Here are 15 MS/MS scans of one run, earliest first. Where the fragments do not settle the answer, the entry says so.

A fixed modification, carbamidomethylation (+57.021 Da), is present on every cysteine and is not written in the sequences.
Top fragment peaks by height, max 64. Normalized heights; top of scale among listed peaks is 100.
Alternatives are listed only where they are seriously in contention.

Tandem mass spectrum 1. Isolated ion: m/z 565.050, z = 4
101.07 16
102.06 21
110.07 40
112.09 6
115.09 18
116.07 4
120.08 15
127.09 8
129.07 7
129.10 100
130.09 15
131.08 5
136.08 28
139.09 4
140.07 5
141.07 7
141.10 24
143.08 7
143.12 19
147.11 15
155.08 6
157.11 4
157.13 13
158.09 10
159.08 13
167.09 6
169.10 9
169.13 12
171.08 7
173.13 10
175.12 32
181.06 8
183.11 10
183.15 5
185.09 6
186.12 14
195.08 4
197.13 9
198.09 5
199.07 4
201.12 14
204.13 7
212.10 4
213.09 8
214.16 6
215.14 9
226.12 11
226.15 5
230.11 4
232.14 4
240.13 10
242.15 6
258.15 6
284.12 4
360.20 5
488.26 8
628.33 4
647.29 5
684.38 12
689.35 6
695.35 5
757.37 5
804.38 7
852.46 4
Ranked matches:
#1 RGPTPADRDRPSVPAPVQAGGR [fairly confident, 90%]
Molecular formula: C94H157N35O30; Explained intensity: 14%; Species: Homo sapiens; Measured neutral mass: 2256.171 Da; Order not shown by the fragments: R1-D7, R8-A15, P16-V17, A19-G20
Fragment assignments:
y1	175.12
y2	232.14
y4	360.20
y5	488.26
y7	684.38
b7	695.35
y1-H2O	157.11
y1-NH3	158.09
immonium Q	101.07
immonium R-NH3	112.09

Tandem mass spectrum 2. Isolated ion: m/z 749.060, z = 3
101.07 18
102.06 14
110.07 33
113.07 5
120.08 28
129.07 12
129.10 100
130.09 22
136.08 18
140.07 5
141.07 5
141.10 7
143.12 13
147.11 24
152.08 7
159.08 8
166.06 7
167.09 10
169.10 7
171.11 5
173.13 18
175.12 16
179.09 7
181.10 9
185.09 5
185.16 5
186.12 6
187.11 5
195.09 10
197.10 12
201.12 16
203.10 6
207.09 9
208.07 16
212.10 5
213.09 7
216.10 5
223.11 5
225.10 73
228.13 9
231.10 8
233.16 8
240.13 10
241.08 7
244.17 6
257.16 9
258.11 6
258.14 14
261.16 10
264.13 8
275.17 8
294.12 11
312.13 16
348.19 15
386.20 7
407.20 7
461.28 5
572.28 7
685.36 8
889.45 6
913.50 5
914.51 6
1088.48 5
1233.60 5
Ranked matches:
#1 SHSIFLINVKQENTQTEQK picked at isotope +1 [fairly confident, 90%]
Molecular formula: C97H158N28O33; Explained intensity: 57%; Species: Homo sapiens; Measured neutral mass: 2244.158 Da (M+1 peak); Order not shown by the fragments: S1-H2, I4-F5, I7-V9, K10-E17
Fragment assignments:
y1	147.11
y2	275.17
y10	1233.60
b2	225.10
b3	312.13
b5	572.28
b6	685.36
y1-H2O	129.10
y1-NH3	130.09
y2-H2O	257.16
y2-NH3	258.14
y3-H2O	386.20
y9-NH3	1088.48
b2-H2O	207.09
b3-H2O	294.12
b4-H2O	407.20
a2	197.10
int SIF	348.19
int SIFL	461.28
immonium Q	101.07
immonium E	102.06
immonium H	110.07
immonium F	120.08

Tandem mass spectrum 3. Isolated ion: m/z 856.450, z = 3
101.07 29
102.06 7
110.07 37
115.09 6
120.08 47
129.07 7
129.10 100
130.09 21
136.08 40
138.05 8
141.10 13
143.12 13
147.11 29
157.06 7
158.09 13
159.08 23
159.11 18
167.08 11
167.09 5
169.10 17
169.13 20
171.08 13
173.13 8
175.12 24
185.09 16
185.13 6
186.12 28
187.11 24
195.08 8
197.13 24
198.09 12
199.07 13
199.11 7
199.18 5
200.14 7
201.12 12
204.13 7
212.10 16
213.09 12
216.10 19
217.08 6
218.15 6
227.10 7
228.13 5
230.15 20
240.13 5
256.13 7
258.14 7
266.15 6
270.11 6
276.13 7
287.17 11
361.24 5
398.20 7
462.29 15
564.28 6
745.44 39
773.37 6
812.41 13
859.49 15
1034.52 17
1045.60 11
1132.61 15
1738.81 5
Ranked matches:
#1 GKTPVFQSSQTSSVSSVNPSVTTIK picked at isotope +1 [fairly confident, 85%]
#2 other [doubtful, 15%]
Molecular formula: C110H184N30O40; Explained intensity: 38%; Species: Homo sapiens; Measured neutral mass: 2566.328 Da (M+1 peak); Order not shown by the fragments: G1-K2, P4-S15, S16-V17, P19-V21, T23-I24
Fragment assignments:
y1	147.11
y3	361.24
y4	462.29
y7	745.44
y8	859.49
y10	1045.60
b2	186.12
b3	287.17
y1-H2O	129.10
y1-NH3	130.09
b2-NH3	169.10
int SVNP	398.20
immonium Q	101.07
immonium F	120.08

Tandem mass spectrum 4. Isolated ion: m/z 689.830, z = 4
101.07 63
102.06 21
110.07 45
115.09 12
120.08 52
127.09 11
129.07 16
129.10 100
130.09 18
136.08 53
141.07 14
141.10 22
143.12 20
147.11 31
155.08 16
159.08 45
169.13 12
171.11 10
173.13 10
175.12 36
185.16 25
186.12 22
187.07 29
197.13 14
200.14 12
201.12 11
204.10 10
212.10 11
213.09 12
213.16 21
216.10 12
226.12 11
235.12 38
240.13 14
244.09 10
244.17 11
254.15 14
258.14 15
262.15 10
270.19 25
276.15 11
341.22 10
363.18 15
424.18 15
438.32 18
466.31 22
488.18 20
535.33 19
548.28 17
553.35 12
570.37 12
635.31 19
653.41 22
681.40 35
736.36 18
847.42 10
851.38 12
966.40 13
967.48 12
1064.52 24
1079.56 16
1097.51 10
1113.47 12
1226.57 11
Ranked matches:
#1 RIPVSQPGM[Oxidation]ADPHQLFDDTSSAQSR [confident, 99%]
Molecular formula: C115H182N36O41S; Explained intensity: 38%; Species: Homo sapiens; Measured neutral mass: 2755.291 Da; Order not shown by the fragments: R1-I2, P3-V4, P7-Q14, S21-Q23
Fragment assignments:
y1	175.12
y2	262.15
y5	548.28
y6	635.31
y7	736.36
y8	851.38
y9	966.40
y10	1113.47
y11	1226.57
b2	270.19
b4	466.31
b5	553.35
b6	681.40
b2-NH3^2+	127.09
b5-H2O	535.33
a4	438.32
a6	653.41
int PHQ	363.18
int PGM[Oxidation]AD	488.18
immonium Q	101.07
immonium H	110.07
immonium F	120.08

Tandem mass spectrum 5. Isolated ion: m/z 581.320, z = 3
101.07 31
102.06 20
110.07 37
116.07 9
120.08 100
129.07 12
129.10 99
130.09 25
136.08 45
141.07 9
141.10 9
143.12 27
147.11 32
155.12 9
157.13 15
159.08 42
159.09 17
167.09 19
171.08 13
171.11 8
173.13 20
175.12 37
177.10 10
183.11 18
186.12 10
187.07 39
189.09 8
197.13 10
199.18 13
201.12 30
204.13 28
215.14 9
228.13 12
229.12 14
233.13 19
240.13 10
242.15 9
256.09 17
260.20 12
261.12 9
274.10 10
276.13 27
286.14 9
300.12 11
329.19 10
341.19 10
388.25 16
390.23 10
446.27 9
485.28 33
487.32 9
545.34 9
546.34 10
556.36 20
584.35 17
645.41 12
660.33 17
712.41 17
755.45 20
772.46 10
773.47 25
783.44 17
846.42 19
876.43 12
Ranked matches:
#1 LRSQVQALDDEVGALK [confident, 99%]
Molecular formula: C74H128N22O26; Explained intensity: 30%; Species: Homo sapiens; Measured neutral mass: 1740.938 Da; Order not shown by the fragments: L1-Q4, D9-E11, G13-A14
Fragment assignments:
y1	147.11
y2	260.20
y4	388.25
y5	487.32
y8	846.42
b4	485.28
b5	584.35
b6	712.41
b7	783.44
y1-H2O	129.10
y1-NH3	130.09
a5	556.36
a7	755.45
immonium Q	101.07
immonium E	102.06

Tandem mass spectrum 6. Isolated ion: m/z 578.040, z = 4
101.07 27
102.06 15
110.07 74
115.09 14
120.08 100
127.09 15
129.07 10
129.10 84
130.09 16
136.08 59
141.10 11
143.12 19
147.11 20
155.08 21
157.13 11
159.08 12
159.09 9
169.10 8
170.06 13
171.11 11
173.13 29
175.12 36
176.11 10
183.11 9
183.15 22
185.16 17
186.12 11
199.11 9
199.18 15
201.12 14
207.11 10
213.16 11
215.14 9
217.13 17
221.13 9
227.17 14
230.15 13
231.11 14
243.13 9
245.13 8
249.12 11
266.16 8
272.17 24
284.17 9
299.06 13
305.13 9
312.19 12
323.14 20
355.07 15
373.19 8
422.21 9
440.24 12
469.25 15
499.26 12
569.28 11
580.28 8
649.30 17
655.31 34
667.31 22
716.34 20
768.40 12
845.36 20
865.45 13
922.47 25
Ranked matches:
#1 GQHVTGSPFQ[Deamidated]FTVGPLGEGGAHK [tentative, 50%]
#2 GQHVTGSPFQFTVGPLGEGGAHK picked at isotope +1 [tentative, 45%]
Species: Homo sapiens; Measured neutral mass: 2308.131 Da
Fragment assignments, assuming the first:
y1	147.11
y2	284.17
y5	469.25
y7	655.31
y8	768.40
y9	865.45
y10	922.47
b3	323.14
b4	422.21
b6	580.28
b7	667.31
y1-H2O	129.10
y1-NH3	130.09
y2-H2O	266.16
b3-H2O	305.13
b7-H2O	649.30
immonium Q	101.07
immonium E	102.06
immonium H	110.07
immonium F	120.08

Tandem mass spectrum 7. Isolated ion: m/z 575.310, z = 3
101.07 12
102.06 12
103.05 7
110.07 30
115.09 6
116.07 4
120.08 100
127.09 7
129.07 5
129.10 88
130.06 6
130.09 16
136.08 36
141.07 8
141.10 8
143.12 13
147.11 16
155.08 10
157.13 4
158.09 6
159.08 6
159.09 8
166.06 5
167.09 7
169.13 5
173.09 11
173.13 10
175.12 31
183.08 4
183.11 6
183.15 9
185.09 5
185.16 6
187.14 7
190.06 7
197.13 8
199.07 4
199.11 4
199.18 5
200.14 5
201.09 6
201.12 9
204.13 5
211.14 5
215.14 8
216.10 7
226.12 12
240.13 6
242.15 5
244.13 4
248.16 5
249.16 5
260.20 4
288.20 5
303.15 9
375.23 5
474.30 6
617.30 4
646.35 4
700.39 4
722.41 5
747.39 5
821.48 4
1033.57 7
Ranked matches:
#1 EAFTNKPNVFTVVTR picked at isotope +1 [leaning, 65%]
#2 EAFTNKPN[Deamidated]VFTVVTR [doubtful, 20%]
#3 other [doubtful, 15%]
Species: Homo sapiens; Measured neutral mass: 1722.908 Da (M+1 peak)
Fragment assignments, assuming the first:
y1	175.12
y3	375.23
y4	474.30
y6	722.41
y7	821.48
b2	201.09
y1-NH3	158.09
b2-H2O	183.08
a1	102.06
a2	173.09
immonium F	120.08

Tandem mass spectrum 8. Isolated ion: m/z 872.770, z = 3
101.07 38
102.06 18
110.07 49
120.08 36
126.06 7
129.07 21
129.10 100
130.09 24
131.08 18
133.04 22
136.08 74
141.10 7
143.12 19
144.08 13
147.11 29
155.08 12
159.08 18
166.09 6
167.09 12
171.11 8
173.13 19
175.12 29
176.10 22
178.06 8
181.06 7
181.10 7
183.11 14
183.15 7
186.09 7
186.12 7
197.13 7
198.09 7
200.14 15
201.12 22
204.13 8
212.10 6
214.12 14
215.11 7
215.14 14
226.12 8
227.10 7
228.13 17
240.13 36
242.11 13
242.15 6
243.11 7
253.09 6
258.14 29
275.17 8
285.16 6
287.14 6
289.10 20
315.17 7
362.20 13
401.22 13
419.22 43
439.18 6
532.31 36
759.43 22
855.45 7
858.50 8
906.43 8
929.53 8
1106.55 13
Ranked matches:
#1 ISGVALHDQGQYECQAVNIIGSQK picked at isotope +1 [fairly confident, 90%]
Molecular formula: C111H179N33O38S; Explained intensity: 68%; Species: Homo sapiens; Measured neutral mass: 2615.288 Da (M+1 peak); Order not shown by the fragments: I1-S2, V4-Q11, Y12-A16, N18-I19
Fragment assignments:
y1	147.11
y2	275.17
y3	362.20
y4	419.22
y5	532.31
y7	759.43
y8	858.50
b2	201.12
b3	258.14
b11	1106.55
y1-H2O	129.10
y1-NH3	130.09
y4-H2O	401.22
b2-H2O	183.11
b3-H2O	240.13
a2	173.13
int VA-CO	143.12
int VA	171.11
int QG	186.09
int VN-CO	186.12
int NI-CO	200.14
int VN	214.12
int NI	228.13
int HD	253.09
int AVN	285.16
int CQ	289.10
int SGVA	315.17
immonium Q	101.07
immonium E	102.06
immonium H	110.07
immonium C(cam)	133.04
immonium Y	136.08

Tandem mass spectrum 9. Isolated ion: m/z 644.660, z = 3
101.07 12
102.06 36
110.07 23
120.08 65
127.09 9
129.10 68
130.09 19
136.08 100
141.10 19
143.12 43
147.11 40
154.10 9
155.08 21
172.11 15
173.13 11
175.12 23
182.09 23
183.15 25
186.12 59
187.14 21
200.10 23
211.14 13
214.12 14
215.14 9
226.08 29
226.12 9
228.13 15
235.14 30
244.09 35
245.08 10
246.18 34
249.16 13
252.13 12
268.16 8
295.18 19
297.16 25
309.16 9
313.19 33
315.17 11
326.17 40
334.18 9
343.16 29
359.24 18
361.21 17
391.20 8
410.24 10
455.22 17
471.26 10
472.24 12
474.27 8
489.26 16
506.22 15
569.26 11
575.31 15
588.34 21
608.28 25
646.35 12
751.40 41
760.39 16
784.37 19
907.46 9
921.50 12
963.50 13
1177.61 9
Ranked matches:
#1 QAIPLDEN[Deamidated]EGIYVQDVK [fairly confident, 95%]
#2 QAIPLDENEGIYVQDVK picked at isotope +1 [doubtful, 5%]
Molecular formula: C85H134N20O31; Explained intensity: 48%; Species: Homo sapiens; Measured neutral mass: 1930.958 Da; Order not shown by the fragments: Q1-A2, L5-E9, G10-I11
Fragment assignments, assuming the first:
y1	147.11
y2	246.18
y3	361.21
y4	489.26
y5	588.34
y6	751.40
y8	921.50
b2	200.10
b3	313.19
b4	410.24
y1-H2O	129.10
y1-NH3	130.09
y4-H2O	471.26
y4-NH3	472.24
b2-H2O	182.09
b3-H2O	295.18
a1	101.07
a2	172.11
int PLD	326.17
int GIY	334.18
int VQD	343.16
int YVQ	391.20
int PLDE	455.22
int YVQD	506.22
immonium E	102.06
immonium Y	136.08

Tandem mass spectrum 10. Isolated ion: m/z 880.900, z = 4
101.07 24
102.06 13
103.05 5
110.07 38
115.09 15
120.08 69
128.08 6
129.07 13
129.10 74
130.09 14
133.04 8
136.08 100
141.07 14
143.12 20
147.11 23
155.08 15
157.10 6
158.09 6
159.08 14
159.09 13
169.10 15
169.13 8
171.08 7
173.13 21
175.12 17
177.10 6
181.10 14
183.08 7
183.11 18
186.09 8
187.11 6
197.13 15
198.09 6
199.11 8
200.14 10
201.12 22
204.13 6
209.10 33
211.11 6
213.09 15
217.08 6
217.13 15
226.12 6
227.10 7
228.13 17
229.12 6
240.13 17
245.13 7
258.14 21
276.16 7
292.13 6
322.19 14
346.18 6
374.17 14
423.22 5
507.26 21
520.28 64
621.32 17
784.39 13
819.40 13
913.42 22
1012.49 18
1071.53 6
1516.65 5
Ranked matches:
#1 AHIANPSGASTECFVTDNADGTYQVEYTPFEK picked at isotope +1 [fairly confident, 90%]
Molecular formula: C153H223N39O55S; Explained intensity: 77%; Species: Homo sapiens; Measured neutral mass: 3519.571 Da (M+1 peak); Order not shown by the fragments: A1-H2, A4-N5, P6-S7, G8-A9, S10-Q24
Fragment assignments:
y1	147.11
y2	276.16
y3	423.22
y4	520.28
y5	621.32
y6	784.39
y7	913.42
y8	1012.49
b2	209.10
b3	322.19
b5	507.26
b7^2+	346.18
b9	819.40
y1-H2O	129.10
y1-NH3	130.09
y2-H2O	258.14
b5-H2O^2+	245.13
int GA	129.07
int AS-H2O	141.07
int AN-CO	158.09
int AS	159.08
int VT-CO	173.13
int TP-H2O	181.10
int VT-H2O	183.11
int AN	186.09
int TP	199.11
int QV-CO	200.14
int VT	201.12
int VE-H2O	211.11
int TD	217.08
int QV	228.13
int VE	229.12
int YQ	292.13
int PFE	374.17
immonium Q	101.07
immonium E	102.06
immonium H	110.07
immonium F	120.08
immonium C(cam)	133.04
immonium Y	136.08

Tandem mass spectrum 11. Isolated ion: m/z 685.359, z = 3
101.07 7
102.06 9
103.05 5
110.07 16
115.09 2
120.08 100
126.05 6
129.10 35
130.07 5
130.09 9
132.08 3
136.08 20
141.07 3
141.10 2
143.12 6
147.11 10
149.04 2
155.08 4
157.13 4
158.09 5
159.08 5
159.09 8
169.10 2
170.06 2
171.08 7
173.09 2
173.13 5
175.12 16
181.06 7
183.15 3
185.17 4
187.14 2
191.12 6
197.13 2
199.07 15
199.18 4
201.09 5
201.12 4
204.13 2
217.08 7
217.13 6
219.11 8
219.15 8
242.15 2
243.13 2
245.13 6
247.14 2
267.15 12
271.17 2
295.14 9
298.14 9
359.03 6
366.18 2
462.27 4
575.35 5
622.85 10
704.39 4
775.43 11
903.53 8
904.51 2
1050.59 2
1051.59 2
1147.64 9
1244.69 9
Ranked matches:
#1 ESVFFAEPPFKAEISSIR [confident, 99%]
Molecular formula: C96H144N22O28; Explained intensity: 61%; Species: Homo sapiens; Measured neutral mass: 2053.055 Da; Order not shown by the fragments: E1-S2, V3-E7, S15-I17
Fragment assignments:
y1	175.12
y4	462.27
y5	575.35
y6	704.39
y7	775.43
y8	903.53
y9	1050.59
y10	1147.64
y11	1244.69
y11^2+	622.85
b2	217.08
y1-NH3	158.09
y2-NH3	271.17
b2-H2O	199.07
b3-H2O	298.14
a1	102.06
int AE-CO	173.09
int IS-CO	173.13
int FA-CO	191.12
int AE	201.09
int IS	201.12
int PF-CO	217.13
int FA	219.11
int VF-CO	219.15
int EI	243.13
int PF	245.13
int VF	247.14
int FF-CO	267.15
int FF	295.14
int FFA	366.18
immonium F	120.08
y9 isotope	1051.59

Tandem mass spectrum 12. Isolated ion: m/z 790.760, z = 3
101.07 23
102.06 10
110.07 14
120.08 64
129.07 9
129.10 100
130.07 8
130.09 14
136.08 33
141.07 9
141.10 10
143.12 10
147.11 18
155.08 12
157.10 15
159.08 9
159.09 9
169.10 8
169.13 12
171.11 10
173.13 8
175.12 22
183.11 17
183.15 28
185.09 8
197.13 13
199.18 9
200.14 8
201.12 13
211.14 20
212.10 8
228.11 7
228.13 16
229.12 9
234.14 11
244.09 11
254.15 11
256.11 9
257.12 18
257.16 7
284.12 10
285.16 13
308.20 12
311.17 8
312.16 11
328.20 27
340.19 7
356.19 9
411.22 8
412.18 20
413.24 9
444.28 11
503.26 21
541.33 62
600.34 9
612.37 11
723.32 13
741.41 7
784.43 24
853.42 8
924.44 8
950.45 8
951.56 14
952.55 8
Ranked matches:
#1 AGAGVPGEQPVDLN[Deamidated]LPLEAPPISK [doubtful, 35%]
#2 AGAGVPGEQPVDLNLPLEAPPISK picked at isotope +1 [doubtful, 35%]
#3 AGAGVPGEQ[Deamidated]PVDLNLPLEAPPISK [doubtful, 20%]
Species: Homo sapiens; Measured neutral mass: 2369.258 Da
Fragment assignments, assuming the first:
y1	147.11
y2	234.14
y4	444.28
y5	541.33
y6	612.37
y7	741.41
b2	129.07
b4	257.12
b5	356.19
y1-H2O	129.10
y1-NH3	130.09
a2	101.07
a5	328.20
int AGV	228.13
int GVP	254.15
int PGE	284.12
int GAGV	285.16
int PPI	308.20
int GVPG	311.17
int PVD	312.16
int PLE	340.19
int PLEA	411.22
int PGEQ	412.18
immonium E	102.06

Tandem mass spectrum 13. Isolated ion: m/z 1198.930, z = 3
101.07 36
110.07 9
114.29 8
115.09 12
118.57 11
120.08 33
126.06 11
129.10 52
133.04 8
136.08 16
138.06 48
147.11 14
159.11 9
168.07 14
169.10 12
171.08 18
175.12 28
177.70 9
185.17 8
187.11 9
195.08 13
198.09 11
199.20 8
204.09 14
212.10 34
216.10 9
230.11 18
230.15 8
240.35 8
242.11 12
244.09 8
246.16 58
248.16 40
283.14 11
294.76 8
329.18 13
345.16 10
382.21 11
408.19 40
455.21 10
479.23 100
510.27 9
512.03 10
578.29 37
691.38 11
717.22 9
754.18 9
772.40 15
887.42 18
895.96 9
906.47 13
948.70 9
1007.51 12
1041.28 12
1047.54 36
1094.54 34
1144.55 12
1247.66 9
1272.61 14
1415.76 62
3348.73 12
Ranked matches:
#1 SVAQRTEDSGLQTQVIAAATQ[Deamidated]CALSTSQLVACTK [tentative, 45%]
#2 SVAQRTEDSGLQTQ[Deamidated]VIAAATQCALSTSQLVACTK [doubtful, 35%]
#3 SVAQRTEDSGLQTQVIAAATQCALSTSQLVACTK picked at isotope +1 [doubtful, 10%]
Species: Homo sapiens; Measured neutral mass: 3593.768 Da
Fragment assignments, assuming the first:
y1	147.11
y2	248.16
y3	408.19
y4	479.23
y5	578.29
y6	691.38
y8	906.47
y9	1007.51
y10	1094.54
y20^2+	1047.54
b2	187.11
b7	772.40
b8	887.42
b11	1144.55
b12	1272.61
y1-H2O	129.10
b2-H2O	169.10
a2	159.11
a3	230.15
int TQV	329.18
int CAL	345.16
immonium Q	101.07
immonium C(cam)	133.04

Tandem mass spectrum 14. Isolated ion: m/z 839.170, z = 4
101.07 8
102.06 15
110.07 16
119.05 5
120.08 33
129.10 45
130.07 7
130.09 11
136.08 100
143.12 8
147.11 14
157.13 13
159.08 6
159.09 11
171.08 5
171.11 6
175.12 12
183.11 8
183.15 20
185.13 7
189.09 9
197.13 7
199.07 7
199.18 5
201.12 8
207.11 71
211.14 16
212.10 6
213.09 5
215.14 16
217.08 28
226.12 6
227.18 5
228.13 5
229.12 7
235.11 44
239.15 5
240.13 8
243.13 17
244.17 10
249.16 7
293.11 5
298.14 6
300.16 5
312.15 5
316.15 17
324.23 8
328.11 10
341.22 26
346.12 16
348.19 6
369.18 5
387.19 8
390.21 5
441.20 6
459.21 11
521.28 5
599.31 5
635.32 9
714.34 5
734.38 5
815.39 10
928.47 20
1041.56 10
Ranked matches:
#1 AYLESEVAISEELVQKYSN[Deamidated]SALGHVNCTIK [tentative, 45%]
#2 AYLESEVAISEELVQ[Deamidated]KYSNSALGHVNCTIK [doubtful, 35%]
#3 AYLESEVAISEELVQKYSNSALGHVNCTIK picked at isotope +1 [doubtful, 10%]
Species: Homo sapiens; Measured neutral mass: 3352.651 Da
Fragment assignments, assuming the first:
y1	147.11
y4	521.28
y5	635.32
y6	734.38
y8	928.47
y9	1041.56
b2	235.11
b3	348.19
y1-H2O	129.10
y1-NH3	130.09
a2	207.11
int SEV-H2O	298.14
int EVA	300.16
int SEV	316.15
int ESE-H2O	328.11
int LVQ	341.22
int ESE	346.12
int LESE	459.21
immonium Q	101.07
immonium E	102.06
immonium H	110.07
immonium Y	136.08

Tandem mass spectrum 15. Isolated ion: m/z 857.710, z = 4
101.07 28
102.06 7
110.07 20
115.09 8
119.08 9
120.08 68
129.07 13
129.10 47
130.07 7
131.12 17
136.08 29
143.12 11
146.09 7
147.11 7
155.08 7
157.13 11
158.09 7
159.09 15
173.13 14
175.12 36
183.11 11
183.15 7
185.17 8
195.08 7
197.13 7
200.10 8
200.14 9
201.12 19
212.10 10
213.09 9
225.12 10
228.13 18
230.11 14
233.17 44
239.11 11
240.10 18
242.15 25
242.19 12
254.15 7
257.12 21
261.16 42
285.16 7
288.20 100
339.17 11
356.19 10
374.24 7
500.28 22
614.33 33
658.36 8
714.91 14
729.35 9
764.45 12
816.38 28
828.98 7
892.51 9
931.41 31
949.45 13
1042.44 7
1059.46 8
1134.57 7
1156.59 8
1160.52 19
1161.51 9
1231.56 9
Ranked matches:
#1 LFLKKPTETQELVQQVLSLATQDSDNPDLR picked at isotope +1 [fairly confident, 90%]
Molecular formula: C150H248N40O51; Explained intensity: 64%; Species: Homo sapiens; Measured neutral mass: 3426.811 Da (M+1 peak); Order not shown by the fragments: L1-F2, K4-E11, Q14-L19, P27-D28
Fragment assignments:
y1	175.12
y2	288.20
y4	500.28
y5	614.33
y6	729.35
y7	816.38
y8	931.41
y9	1059.46
y10	1160.52
y11	1231.56
b2	261.16
b3	374.24
b11^2+	658.36
b12^2+	714.91
b13^2+	764.45
y1-NH3	158.09
y9-NH3	1042.44
a2	233.17
int LS-CO	173.13
int LS-H2O	183.11
int VQ-CO	200.14
int LS	201.12
int NP	212.10
int PD	213.09
int VQ	228.13
int TQ	230.11
int LK	242.19
int QQ	257.12
int VQQ	356.19
immonium Q	101.07
immonium E	102.06
immonium F	120.08

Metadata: The biological material was derived from Homo sapiens. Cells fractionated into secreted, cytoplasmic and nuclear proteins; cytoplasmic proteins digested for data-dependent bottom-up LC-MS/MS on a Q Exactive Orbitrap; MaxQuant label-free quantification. The sample: strain: HUVEC (primary human umbilical vein endothelial cells); material: endothelial cells; extract: cytoplasmic protein fraction; treatment: untreated control; method: Q Exactive, data-dependent acquisition, label-free. The proteins had been digested by trypsin. Fragmentation was carried out by HCD.